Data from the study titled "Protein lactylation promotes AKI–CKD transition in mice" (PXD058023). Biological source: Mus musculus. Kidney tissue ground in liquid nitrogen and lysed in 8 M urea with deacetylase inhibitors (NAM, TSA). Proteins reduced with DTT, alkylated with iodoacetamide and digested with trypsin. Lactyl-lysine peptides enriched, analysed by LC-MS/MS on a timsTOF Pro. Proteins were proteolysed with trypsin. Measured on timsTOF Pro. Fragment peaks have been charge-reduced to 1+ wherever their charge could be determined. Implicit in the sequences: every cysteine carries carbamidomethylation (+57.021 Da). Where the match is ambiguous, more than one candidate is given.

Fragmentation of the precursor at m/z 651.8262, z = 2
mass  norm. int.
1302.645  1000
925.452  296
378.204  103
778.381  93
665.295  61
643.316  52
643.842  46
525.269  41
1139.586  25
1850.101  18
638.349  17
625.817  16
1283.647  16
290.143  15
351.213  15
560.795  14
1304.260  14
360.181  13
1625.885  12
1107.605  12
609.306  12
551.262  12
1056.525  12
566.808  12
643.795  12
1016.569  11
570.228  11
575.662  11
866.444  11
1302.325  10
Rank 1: YK[hydroxyisobutyryl]FLNNFDR
Certainty: 90%
PTMs: hydroxyisobutyrylation on K2
Mass error: -2.0 ppm
Matched intensity: 87%
Neutral mass: 1301.638 Da
Fragment ions:
y2 290.143
b2 378.204
b3 525.269
y4 551.262
b4 638.349
precursor-NH3 2+ 643.316
y5 665.295
y6 778.381
b6 866.444
y7 925.452
y8 1139.586
precursor 1302.645